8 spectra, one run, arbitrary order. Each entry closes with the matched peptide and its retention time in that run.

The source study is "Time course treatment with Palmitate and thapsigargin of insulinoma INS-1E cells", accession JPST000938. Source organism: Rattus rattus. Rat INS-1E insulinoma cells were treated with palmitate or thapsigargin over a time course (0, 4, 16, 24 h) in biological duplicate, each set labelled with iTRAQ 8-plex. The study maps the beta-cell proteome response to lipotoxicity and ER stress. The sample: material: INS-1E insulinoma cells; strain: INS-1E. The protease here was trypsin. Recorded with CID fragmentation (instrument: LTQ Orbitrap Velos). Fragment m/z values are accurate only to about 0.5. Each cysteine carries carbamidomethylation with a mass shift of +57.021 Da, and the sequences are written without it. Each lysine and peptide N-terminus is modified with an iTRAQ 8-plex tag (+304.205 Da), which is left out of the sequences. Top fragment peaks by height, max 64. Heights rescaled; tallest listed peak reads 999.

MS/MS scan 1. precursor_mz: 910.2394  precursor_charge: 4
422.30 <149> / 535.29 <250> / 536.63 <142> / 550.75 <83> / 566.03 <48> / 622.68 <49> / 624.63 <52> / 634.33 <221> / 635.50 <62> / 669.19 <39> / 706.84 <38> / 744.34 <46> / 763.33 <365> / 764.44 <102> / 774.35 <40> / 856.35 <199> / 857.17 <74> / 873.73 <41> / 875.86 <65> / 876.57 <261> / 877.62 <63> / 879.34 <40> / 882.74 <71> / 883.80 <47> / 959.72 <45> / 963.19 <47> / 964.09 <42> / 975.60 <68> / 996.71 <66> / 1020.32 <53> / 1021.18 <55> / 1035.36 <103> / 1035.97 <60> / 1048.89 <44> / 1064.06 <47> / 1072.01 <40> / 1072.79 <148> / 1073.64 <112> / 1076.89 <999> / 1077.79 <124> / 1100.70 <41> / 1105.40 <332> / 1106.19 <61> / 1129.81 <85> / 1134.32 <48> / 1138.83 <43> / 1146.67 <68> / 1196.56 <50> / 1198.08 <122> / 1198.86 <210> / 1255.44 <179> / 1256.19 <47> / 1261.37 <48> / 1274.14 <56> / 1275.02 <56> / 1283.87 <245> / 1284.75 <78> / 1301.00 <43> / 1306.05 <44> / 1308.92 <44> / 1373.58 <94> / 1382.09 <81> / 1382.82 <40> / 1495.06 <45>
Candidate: NVQNINLFVVDEVHLIGGENGPVLEVICSR [99%]
Fragment ions:
mz,ion
422.30,y3
535.29,y4
634.33,y5
635.50,y5 iso1
763.33,y6
764.44,y6 iso1
873.73,b5
876.57,y7
877.62,y7 iso1
975.60,y8
1020.32,b15^2
1072.79,y9
1073.64,y9 iso1
1076.89,b16^2
1100.70,b7
1105.40,b17^2
1129.81,y10
1146.67,y21^2
1198.08,b19^2
1255.44,b20^2
1283.87,b21^2
1382.09,b23^2
RT (min): 89.8

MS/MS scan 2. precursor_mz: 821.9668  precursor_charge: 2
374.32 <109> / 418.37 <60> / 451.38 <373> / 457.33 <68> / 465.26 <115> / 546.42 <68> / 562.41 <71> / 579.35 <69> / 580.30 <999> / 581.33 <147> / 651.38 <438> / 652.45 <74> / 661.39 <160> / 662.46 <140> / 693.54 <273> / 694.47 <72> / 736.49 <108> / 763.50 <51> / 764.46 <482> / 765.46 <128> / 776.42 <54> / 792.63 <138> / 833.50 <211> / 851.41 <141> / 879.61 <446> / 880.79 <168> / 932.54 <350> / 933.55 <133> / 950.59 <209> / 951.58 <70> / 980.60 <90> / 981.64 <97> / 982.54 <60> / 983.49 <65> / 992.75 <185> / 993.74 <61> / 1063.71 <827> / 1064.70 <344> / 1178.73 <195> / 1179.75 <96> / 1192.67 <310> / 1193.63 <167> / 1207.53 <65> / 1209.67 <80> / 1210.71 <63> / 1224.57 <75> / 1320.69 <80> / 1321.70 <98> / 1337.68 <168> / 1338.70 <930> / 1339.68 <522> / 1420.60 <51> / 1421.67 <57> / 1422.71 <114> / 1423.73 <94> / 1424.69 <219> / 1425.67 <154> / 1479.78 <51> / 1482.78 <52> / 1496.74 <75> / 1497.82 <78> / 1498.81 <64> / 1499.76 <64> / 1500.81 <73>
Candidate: CDAISVLEK [99%]
Fragment ions:
mz,ion
451.38,y1
465.26,b1
580.30,b2
581.33,b2 iso1
651.38,b3
652.45,b3 iso1
693.54,y3
694.47,y3 iso1
736.49,a4
764.46,b4
765.46,b4 iso1
792.63,y4
833.50,b5-H2O
851.41,b5
879.61,y5
880.79,y5 iso1
932.54,b6-H2O
933.55,b6-H2O iso1
950.59,b6
951.58,b6 iso1
992.75,y6
993.74,y6 iso1
1063.71,y7
1064.70,y7 iso1
1178.73,y8
1179.75,y8 iso1
1192.67,b8
1193.63,b8 iso1
RT (min): 59.8

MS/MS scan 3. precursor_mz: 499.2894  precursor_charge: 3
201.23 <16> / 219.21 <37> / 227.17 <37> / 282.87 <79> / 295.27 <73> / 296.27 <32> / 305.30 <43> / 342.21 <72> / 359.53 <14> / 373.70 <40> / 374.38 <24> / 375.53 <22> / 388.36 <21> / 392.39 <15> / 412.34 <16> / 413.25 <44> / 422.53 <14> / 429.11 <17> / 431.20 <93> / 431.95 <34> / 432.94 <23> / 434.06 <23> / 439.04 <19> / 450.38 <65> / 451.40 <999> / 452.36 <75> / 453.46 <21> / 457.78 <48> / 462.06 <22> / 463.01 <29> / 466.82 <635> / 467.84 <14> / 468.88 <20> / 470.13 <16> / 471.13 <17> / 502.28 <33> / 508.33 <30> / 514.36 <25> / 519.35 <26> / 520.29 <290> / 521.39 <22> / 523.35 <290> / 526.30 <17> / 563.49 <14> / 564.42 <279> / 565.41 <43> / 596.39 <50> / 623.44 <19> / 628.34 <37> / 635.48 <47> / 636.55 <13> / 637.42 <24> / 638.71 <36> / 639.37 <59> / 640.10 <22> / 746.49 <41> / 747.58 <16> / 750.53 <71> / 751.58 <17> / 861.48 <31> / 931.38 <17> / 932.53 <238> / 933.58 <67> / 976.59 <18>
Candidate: SQPEDALK [99%]
Fragment ions:
mz,ion
431.20,b5^2
451.40,y1
452.36,y1 iso1
466.82,b6^2
520.29,b2
521.39,b2 iso1
523.35,b7^2
564.42,y2
565.41,y2 iso1
635.48,y3
636.55,y3 iso1
746.49,b4
747.58,b4 iso1
750.53,y4
751.58,y4 iso1
861.48,b5
932.53,b6
933.58,b6 iso1
976.59,y6
RT (min): 26.3

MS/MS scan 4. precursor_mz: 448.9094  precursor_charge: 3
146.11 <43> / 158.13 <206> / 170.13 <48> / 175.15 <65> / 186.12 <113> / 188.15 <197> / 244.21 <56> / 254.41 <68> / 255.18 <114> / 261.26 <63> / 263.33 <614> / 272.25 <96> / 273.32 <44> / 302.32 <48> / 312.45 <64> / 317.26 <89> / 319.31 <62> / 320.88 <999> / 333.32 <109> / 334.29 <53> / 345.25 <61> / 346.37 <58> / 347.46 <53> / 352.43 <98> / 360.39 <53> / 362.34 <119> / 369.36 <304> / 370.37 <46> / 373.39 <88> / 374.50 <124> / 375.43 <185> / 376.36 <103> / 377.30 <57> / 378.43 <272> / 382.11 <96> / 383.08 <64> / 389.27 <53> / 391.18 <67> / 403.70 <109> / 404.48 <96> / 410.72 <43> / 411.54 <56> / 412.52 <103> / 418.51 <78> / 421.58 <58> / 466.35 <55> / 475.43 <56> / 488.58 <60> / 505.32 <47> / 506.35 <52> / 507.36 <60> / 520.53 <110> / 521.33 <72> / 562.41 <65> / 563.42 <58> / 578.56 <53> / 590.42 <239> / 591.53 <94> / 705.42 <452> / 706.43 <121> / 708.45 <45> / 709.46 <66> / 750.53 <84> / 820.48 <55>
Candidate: GLDDDRPPR [99%]
Fragment ions:
mz,ion
158.13,y1-NH3
175.15,y1
255.18,y2-NH3
263.33,y4^2
272.25,y2
320.88,y5^2
362.34,b1
369.36,y3
370.37,y3 iso1
378.43,y6^2
475.43,b2
562.41,a3
590.42,b3
591.53,b3 iso1
705.42,b4
706.43,b4 iso1
820.48,b5
RT (min): 12.0

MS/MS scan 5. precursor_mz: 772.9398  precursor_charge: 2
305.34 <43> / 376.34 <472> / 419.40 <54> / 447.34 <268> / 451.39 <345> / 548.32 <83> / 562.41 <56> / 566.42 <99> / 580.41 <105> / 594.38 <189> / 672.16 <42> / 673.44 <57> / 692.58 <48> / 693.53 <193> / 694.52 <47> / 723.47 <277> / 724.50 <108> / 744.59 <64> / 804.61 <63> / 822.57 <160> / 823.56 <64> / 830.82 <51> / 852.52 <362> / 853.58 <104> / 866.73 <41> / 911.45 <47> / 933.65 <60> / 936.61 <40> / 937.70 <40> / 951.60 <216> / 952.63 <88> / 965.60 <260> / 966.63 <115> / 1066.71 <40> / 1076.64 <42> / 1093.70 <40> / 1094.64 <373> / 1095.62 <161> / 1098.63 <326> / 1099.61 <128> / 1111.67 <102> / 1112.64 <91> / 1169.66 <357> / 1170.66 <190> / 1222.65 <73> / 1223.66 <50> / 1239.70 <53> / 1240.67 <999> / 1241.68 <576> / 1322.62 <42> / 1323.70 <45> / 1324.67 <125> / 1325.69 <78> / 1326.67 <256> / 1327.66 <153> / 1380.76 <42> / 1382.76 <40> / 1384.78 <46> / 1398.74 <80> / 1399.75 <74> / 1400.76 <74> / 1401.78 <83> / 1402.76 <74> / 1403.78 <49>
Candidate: AAFEELEK [99%]
Fragment ions:
mz,ion
376.34,b1
419.40,a2
447.34,b2
451.39,y1
562.41,y2-H2O
566.42,a3
580.41,y2
594.38,b3
693.53,y3
694.52,y3 iso1
723.47,b4
724.50,b4 iso1
804.61,y4-H2O
822.57,y4
823.56,y4 iso1
852.52,b5
853.58,b5 iso1
933.65,y5-H2O
951.60,y5
952.63,y5 iso1
965.60,b6
966.63,b6 iso1
1066.71,a7
1076.64,b7-H2O
1094.64,b7
1095.62,b7 iso1
1098.63,y6
1099.61,y6 iso1
1169.66,y7
1170.66,y7 iso1
RT (min): 56.7

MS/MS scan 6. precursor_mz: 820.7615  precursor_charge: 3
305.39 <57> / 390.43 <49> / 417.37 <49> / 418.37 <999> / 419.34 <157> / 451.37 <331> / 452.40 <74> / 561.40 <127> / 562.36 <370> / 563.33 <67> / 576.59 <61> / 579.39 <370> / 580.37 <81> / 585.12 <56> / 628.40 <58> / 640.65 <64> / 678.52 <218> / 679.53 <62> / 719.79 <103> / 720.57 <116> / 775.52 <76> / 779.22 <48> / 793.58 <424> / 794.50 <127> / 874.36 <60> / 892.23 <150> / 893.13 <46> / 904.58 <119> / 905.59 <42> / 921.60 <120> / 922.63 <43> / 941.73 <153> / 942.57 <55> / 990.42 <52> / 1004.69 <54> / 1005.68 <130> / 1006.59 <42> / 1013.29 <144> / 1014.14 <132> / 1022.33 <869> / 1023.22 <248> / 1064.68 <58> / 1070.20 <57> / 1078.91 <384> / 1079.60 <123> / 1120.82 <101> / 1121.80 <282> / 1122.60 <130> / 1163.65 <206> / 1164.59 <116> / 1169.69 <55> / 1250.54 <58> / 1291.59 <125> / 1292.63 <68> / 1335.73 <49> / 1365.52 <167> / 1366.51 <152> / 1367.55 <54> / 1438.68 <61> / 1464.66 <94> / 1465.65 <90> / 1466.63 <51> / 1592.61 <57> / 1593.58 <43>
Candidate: LPLM[Oxidation]ECVQM[Oxidation]TQDVQK [99%]
Fragment ions:
mz,ion
390.43,a1
418.37,b1
419.34,b1 iso1
451.37,y1
452.40,y1 iso1
561.40,y2-H2O
562.36,y2-NH3
563.33,y2-NH3 iso1
579.39,y2
580.37,y2 iso1
628.40,b3
678.52,y3
679.53,y3 iso1
719.79,b9^2
779.22,y10^2
793.58,y4
794.50,y4 iso1
892.23,b12^2
904.58,b5
905.59,b5 iso1
921.60,y5
922.63,y5 iso1
941.73,b13^2
1004.69,y6-H2O
1005.68,b14^2
1022.33,y14^2
1064.68,b6
1163.65,b7
1164.59,b7 iso1
1169.69,y7
1291.59,b8
1292.63,b8 iso1
1438.68,b9
RT (min): 58.2

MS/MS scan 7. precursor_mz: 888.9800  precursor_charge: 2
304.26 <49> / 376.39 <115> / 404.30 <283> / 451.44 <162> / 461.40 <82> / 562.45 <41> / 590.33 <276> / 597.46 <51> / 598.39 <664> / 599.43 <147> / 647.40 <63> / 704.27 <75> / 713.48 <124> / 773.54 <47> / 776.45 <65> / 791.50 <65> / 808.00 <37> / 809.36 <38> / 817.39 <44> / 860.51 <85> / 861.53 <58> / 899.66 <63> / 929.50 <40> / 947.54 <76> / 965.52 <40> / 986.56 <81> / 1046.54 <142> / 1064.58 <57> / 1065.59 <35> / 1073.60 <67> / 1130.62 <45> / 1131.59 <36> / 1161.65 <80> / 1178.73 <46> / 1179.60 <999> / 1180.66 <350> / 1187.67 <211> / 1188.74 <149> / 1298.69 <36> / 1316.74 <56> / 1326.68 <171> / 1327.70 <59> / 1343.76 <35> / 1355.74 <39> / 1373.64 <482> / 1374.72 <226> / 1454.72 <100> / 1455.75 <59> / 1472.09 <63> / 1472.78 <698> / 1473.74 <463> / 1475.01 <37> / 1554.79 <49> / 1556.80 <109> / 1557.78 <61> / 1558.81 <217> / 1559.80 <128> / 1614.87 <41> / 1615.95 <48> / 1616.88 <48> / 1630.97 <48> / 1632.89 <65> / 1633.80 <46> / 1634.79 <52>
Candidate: VGEGGSSSVDFK [99%]
Fragment ions:
mz,ion
376.39,a1
404.30,b1
451.44,y1
461.40,b2
562.45,a3
590.33,b3
598.39,y2
599.43,y2 iso1
647.40,b4
704.27,b5
713.48,y3
773.54,b6-H2O
791.50,b6
860.51,b7-H2O
861.53,b7-H2O iso1
899.66,y5
947.54,b8-H2O
965.52,b8
986.56,y6
1046.54,b9-H2O
1064.58,b9
1065.59,b9 iso1
1073.60,y7
1130.62,y8
1131.59,y8 iso1
1161.65,b10-H2O
1179.60,b10
1180.66,b10 iso1
1187.67,y9
1188.74,y9 iso1
1316.74,y10
1326.68,b11
1327.70,b11 iso1
1355.74,y11-H2O
1373.64,y11
1374.72,y11 iso1
RT (min): 46.0

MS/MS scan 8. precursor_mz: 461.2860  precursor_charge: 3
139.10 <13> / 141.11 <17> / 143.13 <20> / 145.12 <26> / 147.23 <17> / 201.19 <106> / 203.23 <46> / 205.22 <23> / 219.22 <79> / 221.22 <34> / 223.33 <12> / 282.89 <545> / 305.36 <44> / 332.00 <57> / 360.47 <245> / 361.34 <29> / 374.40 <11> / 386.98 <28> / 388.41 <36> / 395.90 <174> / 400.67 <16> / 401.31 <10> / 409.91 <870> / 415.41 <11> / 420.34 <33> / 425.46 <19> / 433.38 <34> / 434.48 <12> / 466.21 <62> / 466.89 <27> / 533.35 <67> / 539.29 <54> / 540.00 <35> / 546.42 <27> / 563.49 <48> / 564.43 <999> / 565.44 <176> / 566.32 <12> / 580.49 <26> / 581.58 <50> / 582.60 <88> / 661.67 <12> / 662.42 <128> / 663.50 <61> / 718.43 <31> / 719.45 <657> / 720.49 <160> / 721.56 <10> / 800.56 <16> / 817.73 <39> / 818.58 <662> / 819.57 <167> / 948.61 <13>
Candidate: DIEGVIK [99%]
Fragment ions:
mz,ion
282.89,y2^2
360.47,b4^2
409.91,b5^2
420.34,b1
433.38,y1-H2O
434.48,y1-H2O iso1
466.21,b6^2
533.35,b2
546.42,y2-H2O
564.43,y2
565.44,y2 iso1
662.42,b3
719.45,b4
818.58,b5
819.57,b5 iso1
RT (min): 52.3